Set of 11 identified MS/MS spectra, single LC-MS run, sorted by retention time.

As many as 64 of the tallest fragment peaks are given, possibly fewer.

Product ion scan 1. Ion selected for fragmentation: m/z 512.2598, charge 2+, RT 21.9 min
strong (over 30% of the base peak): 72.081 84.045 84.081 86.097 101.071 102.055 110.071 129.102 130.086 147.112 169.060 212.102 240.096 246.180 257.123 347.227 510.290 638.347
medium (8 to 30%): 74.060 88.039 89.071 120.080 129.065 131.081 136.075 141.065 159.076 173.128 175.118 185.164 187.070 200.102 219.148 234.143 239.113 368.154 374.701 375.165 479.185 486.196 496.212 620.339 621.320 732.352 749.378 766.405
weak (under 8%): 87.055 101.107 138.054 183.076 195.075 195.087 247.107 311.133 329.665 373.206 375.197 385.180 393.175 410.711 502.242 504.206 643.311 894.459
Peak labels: y1 +K (147.112); y2 +V (246.180); y3 +T (347.227); y4 +Y (510.290); y5 +Q (638.347); y6 +Q (766.405); y8 +GA (894.459); b2 +EG (187.070); y1-H2O (129.102); y1-NH3 (130.086); y5-H2O (620.339); y5-NH3 (621.320); y6-NH3 (749.378); y6-H2O++ (374.701); y6-NH3++ (375.197); y7-NH3++ (410.711); b2-H2O (169.060); b3-H2O (240.096); b4-H2O (368.154); b5-H2O (496.212); a1 (102.055); a2 (159.076); internal GA (129.065); internal AQ (200.102); internal QQ (257.123); internal QYT-H2O (375.165); internal GAQQ (385.180); internal QYT (393.175); V immonium (72.081); T immonium (74.060); E-H2O immonium (84.045); K-NH3 immonium (84.081); Q immonium (101.071); K immonium (101.107); Y immonium (136.075)
Peptide candidates:
1. EGAQQYTVK [99%]
Formula: C44H70N12O16 | Calculated mass: 1022.5033 Da | Backbone bonds with an ion: 8 of 8

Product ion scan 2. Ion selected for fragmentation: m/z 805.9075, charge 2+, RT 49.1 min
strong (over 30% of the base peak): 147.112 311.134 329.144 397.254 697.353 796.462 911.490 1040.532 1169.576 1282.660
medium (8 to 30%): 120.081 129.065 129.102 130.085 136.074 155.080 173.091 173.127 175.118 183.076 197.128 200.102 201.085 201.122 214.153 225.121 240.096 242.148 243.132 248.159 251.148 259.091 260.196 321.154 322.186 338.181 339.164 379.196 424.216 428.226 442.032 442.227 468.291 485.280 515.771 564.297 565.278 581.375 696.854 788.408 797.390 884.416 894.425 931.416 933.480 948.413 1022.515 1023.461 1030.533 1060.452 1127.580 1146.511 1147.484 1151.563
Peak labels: y1 +K (147.112); y2 +L (260.196); y3 +H (397.254); y4 +A (468.291); y5 +I (581.375); y7 +SQ (796.462); y8 +D (911.490); y9 +E (1040.532); y10 +E (1169.576); y11 +I (1282.660); b2 +EA (201.085); b3 +Q (329.144); b4 +I (442.227); y1-H2O (129.102); y1-NH3 (130.085); y9-H2O (1022.515); y10-H2O (1151.563); y12-H2O++ (696.854); y12-NH3++ (697.353); b2-H2O (183.076); b3-H2O (311.134); b4-H2O (424.216); a2 (173.091); precursor-NH3++ (797.390); internal AQ (200.102); internal QI-CO (214.153); internal IE-H2O (225.121); internal QI (242.148); internal IE (243.132); internal HL (251.148); internal EE (259.091); internal IAH (322.186)
Peptide candidates:
1. EAQIEEDSQIAHLK [99%]
Formula: C68H111N19O26 | Calculated mass: 1609.7948 Da | Backbone bonds with an ion: 11 of 13

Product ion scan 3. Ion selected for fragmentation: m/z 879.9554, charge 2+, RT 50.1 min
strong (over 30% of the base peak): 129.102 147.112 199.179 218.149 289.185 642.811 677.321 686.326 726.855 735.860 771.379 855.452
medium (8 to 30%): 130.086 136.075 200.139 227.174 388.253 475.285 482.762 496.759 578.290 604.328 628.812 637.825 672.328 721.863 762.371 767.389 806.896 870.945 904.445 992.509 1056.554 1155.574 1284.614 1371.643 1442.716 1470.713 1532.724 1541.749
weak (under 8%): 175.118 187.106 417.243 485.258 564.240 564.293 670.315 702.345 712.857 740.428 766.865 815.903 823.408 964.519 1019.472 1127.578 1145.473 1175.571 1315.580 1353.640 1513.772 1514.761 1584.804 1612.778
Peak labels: y1 +K (147.112); y2 +A (218.149); y3 +A (289.185); y4 +V (388.253); y5 +S (475.285); y6 +E (604.328); y7 +Y (767.389); y8 +H (904.445); y9 +D (1019.472); y10 +R (1175.571); y11++ +V (637.825); y12++ +E (702.345); y13 +E (1532.724); y13++ (766.865); y14++ +I (823.408); b2 +II (227.174); b4 +EE (485.258); b6 +VR (740.428); b7 +D (855.452); b8 +H (992.509); b8++ (496.759); b9 +Y (1155.574); b9++ (578.290); b10 +E (1284.614); b10++ (642.811); b11 +S (1371.643); b11++ (686.326); b12 +V (1470.713); b12++ (735.860); b13 +A (1541.749); b13++ (771.379); b14 +A (1612.778); b14++ (806.896); y1-H2O (129.102); y1-NH3 (130.086); y2-H2O (200.139); b11-H2O (1353.640); b11-H2O++ (677.321); b12-H2O++ (726.855); b13-H2O++ (762.371); a2 (199.179); a8 (964.519); a9 (1127.578); a12 (1442.716); precursor-H2O++ (870.945); internal SV (187.106); Y immonium (136.075)
Peptide candidates:
1. IIEEVRDHYESVAAK [99%]
Formula: C77H123N21O26 | Calculated mass: 1757.8948 Da | Backbone bonds with an ion: 14 of 14

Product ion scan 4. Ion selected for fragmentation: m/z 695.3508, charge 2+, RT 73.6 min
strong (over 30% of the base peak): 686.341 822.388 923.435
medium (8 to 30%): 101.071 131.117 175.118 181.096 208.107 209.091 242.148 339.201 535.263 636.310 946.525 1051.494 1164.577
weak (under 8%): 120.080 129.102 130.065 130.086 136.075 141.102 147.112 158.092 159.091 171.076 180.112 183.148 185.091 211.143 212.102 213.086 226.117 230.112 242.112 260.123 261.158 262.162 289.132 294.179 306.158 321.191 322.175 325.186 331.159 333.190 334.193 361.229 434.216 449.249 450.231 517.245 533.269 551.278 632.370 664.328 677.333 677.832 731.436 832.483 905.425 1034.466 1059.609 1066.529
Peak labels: y1 +R (175.118); y2 +M (306.158); y3 +Q (434.216); y4 +T (535.263); y5 +T (636.310); y6 +W (822.388); y7 +T (923.435); y8 +Q (1051.494); y9 +L (1164.577); b2 +QP (226.117); b3 +L (339.201); y1-NH3 (158.092); y2-NH3 (289.132); y7-H2O (905.425); y8-NH3 (1034.466); b2-H2O (208.107); b2-NH3 (209.091); b3-H2O (321.191); b3-NH3 (322.175); b4-H2O (449.249); b4-NH3 (450.231); b5-NH3 (551.278); b9-H2O (1066.529); a1 (101.071); precursor-H2O++ (686.341); internal PL-CO (183.148); internal PL (211.143); internal QT-H2O (212.102); internal QT (230.112); internal LQ (242.148); internal TTQ (331.159); W immonium (159.091)
Peptide candidates:
1. QPLQTWTTQMR [99%]
Formula: C60H96N18O18S | Calculated mass: 1388.6871 Da | Backbone bonds with an ion: 9 of 10

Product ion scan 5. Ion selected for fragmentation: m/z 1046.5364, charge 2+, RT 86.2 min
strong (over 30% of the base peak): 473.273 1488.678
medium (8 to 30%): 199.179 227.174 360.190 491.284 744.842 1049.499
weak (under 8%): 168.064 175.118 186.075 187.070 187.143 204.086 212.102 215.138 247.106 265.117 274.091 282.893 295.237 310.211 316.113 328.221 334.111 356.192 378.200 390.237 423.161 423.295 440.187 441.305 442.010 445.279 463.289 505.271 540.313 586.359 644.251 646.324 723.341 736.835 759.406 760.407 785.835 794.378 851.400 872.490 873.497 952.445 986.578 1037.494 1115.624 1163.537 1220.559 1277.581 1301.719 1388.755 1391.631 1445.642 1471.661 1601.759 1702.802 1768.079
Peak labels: y1 +R (175.118); y4 +TTQ (505.271); y6 +SM (723.341); y7 +A (794.378); y8 +G (851.400); y9 +T (952.445); y10 +P (1049.499); y11 +N (1163.537); y12 +G (1220.559); y13 +G (1277.581); y14 +N (1391.631); y15 +P (1488.678); y15++ (744.842); y16 +I (1601.759); y17 +T (1702.802); b2 +IL (227.174); b3 +Y (390.237); b4 +T (491.284); b8 (872.490); y15-NH3 (1471.661); b4-H2O (473.273); b5-H2O (586.359); a2 (199.179); a4 (463.289); internal TI-CO (187.143); internal PN (212.102); internal TI (215.138); internal YT-H2O (247.106); internal YT (265.117); internal LYT-H2O (360.190); internal LYT (378.200); internal PNGGN (440.187)
Peptide candidates:
1. ILYTIPNGGNPTGASMTTQR [90%]
Formula: C89H146N26O30S | Calculated mass: 2091.0419 Da | Backbone bonds with an ion: 15 of 19

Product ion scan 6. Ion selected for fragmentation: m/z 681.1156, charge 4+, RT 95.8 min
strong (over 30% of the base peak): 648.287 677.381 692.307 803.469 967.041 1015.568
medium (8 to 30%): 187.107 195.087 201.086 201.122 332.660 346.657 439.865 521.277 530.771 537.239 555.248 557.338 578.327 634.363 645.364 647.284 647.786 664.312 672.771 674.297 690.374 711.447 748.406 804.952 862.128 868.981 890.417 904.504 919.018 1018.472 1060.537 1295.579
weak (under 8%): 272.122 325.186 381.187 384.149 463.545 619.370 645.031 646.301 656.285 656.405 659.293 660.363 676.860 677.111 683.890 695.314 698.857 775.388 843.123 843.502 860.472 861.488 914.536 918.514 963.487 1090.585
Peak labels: y7 (711.447); y11++ (619.370); y12++ +E (683.890); y13++ +E (748.406); y14++ +I (804.952); y15++ +Q (868.981); y16++ +V (918.514); y17++ +P (967.041); y17+++ (645.031); y18++ +P (1015.568); y18+++ (677.381); y23+++ (843.123); y24+++ +G (862.128); b2 +HG (195.087); b4 +SV (381.187); b6 +SS (555.248); b7 +H (692.307); b7++ (346.657); y15-NH3++ (860.472); b6-H2O (537.239); b7-H2O (674.297); a7 (664.312); precursor-NH3++++ (676.860); internal SV (187.107); internal PVQ (325.186); y17+++ iso1 (645.364); precursor-NH3++++ iso1 (677.111); y16++ iso1 (919.018)
Peptide candidates:
1. HGSVSSHPPVQIEELQERPGGILVR [99%]
Formula: C118H193N37O37 | Calculated mass: 2720.4358 Da | Backbone bonds with an ion: 13 of 24

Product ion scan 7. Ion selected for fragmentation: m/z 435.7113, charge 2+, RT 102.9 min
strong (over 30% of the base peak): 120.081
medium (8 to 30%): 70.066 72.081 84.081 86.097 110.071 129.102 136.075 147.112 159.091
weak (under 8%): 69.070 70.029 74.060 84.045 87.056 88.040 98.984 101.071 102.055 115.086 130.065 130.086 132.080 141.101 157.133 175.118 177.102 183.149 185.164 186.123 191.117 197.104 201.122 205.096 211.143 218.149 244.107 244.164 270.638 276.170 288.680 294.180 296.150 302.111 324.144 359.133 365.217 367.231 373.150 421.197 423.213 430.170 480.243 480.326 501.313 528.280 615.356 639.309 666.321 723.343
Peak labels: y1 +K (147.112); y2 +F (294.180); y3 +A (365.217); y4 +D (480.243); y5 +W (666.321); y6 +G (723.343); b2 +FG (205.096); y1-H2O (129.102); y1-NH3 (130.086); y2-H2O (276.170); a2 (177.102); internal GW (244.107); internal WD (302.111); internal GWD (359.133); internal WDA (373.150); internal GWDA (430.170); K-NH3 immonium (84.081); D immonium (88.040); F immonium (120.081); W immonium (159.091)
Peptide candidates:
1. FGWDAFK [99%]
Formula: C44H55N9O10 | Calculated mass: 869.4072 Da | Backbone bonds with an ion: 6 of 6

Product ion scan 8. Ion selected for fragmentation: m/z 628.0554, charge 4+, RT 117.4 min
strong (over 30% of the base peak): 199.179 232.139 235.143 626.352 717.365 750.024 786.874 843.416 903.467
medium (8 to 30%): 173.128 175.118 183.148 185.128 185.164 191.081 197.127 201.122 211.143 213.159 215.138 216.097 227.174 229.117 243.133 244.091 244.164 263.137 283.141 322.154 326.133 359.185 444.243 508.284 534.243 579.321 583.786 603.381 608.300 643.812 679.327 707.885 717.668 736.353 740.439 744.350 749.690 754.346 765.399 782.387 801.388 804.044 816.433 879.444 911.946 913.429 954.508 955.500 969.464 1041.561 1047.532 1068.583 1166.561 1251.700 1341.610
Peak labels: y1 +R (175.118); y2 +G (232.139); y11++ (643.812); y12++ +A (679.327); y13++ +N (736.353); y14++ +T (786.874); y15++ +I (843.416); y16++ +H (911.946); y16+++ (608.300); y19+++ +YFN (749.690); y20+++ +Y (804.044); b2 +VY (263.137); a2 (235.143); y19+++ iso1 (750.024)
Peptide candidates:
1. VYYFNHITNASQWERPVGDGR [99%]
Formula: C113H161N33O33 | Calculated mass: 2508.1935 Da | Backbone bonds with an ion: 10 of 20
Probable co-eluting peptide: LLQDYPISDVHTILTR (3+, m/z 628.68): b2 (227.174); y5 (603.381); y6 (740.439); y9 (1041.561); y11 (1251.700)

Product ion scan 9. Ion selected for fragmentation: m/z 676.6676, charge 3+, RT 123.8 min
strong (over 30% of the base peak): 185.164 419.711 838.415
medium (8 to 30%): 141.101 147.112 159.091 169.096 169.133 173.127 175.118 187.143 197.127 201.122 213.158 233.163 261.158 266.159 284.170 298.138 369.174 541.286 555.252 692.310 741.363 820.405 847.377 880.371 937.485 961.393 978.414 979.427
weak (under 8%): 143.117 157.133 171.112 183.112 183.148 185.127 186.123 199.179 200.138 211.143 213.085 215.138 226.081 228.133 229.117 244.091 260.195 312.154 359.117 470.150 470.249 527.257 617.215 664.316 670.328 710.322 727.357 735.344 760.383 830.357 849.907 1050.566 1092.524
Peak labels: y1 +K (147.112); y2 +H (284.170); y3 +W (470.249); y4 +A (541.286); y5 +E (670.328); y6 +A (741.363); y7 +P (838.415); y7++ (419.711); y8 +V (937.485); y9 +L (1050.566); b2 +LV (213.158); b7 (847.377); b8 +M (978.414); y2-H2O (266.159); y7-H2O (820.405); b7-NH3 (830.357); b8-NH3 (961.393); a2 (185.164); internal PA-CO (141.101); internal PA (169.096); internal VP-CO (169.133); internal VP (197.127); internal VE-CO (201.122); internal EN-H2O (226.081); internal VE (229.117); internal EN (244.091); internal PAE (298.138); internal NED (359.117); internal PAEA (369.174); internal PAEAW (555.252); internal PAEAWH (692.310); W immonium (159.091)
Peptide candidates:
1. LVENEDFMLVPAEAWHK [99%]
Formula: C93H138N22O27S | Calculated mass: 2026.9822 Da | Backbone bonds with an ion: 11 of 16

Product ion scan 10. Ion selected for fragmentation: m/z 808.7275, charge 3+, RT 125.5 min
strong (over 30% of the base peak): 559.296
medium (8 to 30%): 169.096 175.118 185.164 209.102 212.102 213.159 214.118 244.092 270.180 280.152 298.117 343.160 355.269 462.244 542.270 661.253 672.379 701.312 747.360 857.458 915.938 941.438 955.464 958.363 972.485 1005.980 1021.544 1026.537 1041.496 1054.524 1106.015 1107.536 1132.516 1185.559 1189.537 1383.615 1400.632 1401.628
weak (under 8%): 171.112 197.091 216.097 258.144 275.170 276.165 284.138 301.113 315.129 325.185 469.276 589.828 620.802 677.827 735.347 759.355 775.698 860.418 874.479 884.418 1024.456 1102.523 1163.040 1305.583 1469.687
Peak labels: y2 +QK (275.170); y6 (747.360); y7 +H (884.418); y8 +G (941.438); y9 +L (1054.524); y10 +M (1185.559); y12 +FH (1469.687); y12++ (735.347); y14++ +HL (860.418); y16++ +YQ (1005.980); y17++ +A (1041.496); y18++ +E (1106.015); y19++ +N (1163.040); y19+++ (775.698); b2 +VN (214.118); b3 +E (343.160); b8 (955.464); b9 +F (1102.523); y2-NH3 (258.144); y11-NH3 (1305.583); y15-NH3++ (915.938); b2-NH3 (197.091); internal NEA (315.129); internal YQHL (542.270)
Peptide candidates:
1. VNEAYQHLFHMLGHSQQEQK [90%]
Formula: C106H158N32O32S | Calculated mass: 2423.1441 Da | Backbone bonds with an ion: 13 of 19

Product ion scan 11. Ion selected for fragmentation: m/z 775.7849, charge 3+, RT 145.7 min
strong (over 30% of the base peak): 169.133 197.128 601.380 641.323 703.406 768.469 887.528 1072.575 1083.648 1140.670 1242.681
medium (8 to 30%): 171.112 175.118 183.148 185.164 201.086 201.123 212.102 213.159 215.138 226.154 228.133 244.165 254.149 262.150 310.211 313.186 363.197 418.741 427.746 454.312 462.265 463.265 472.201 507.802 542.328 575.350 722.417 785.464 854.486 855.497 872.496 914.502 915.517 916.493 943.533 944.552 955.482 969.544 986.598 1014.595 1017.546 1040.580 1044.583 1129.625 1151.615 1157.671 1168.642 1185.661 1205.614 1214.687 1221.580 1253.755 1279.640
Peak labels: y1 +R (175.118); y2 +S (262.150); y3 +T (363.197); y4 +V (462.265); y5 +L (575.350); y6 +Q (703.406); y8 +LA (887.528); y9 +V (986.598); y10 +P (1083.648); y10++ (542.328); y11 +G (1140.670); y12 +L (1253.755); b4 (454.312); b5 +F (601.380); b7 +PS (785.464); b8 +S (872.496); b9 +A (943.533); b10 +E (1072.575); b11 +L (1185.661); b12 +G (1242.681); b8-H2O (854.486); b8-H2O++ (427.746); b9-H2O++ (463.265); b11-NH3 (1168.642); a10 (1044.583); a11 (1157.671); a12 (1214.687); internal PV-CO (169.133); internal LG (171.112); internal VL-CO (185.164); internal PV (197.128); internal AE (201.086); internal VT (201.123); internal VL (213.159); internal GPV (254.149); internal PVL (310.211); internal LAQ (313.186); internal PSSAE (472.201)
Peptide candidates:
1. RVVVFPSSAELGPVLAQLVTSR [99%]
Formula: C105H177N29O30 | Calculated mass: 2324.3216 Da | Backbone bonds with an ion: 16 of 21
Probable co-eluting peptide: AIDNGVFVQLVQANSPAALAGLR (3+, m/z 775.43): y8 (768.469); y9 (855.497); y10 (969.544); y11 (1040.580)

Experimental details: Source species: Sparus aurata. Experimental condition: material: skin mucus; treatment: hypoxia. Proteins were cut into peptides with trypsin. Acquisition instrument: Q Exactive.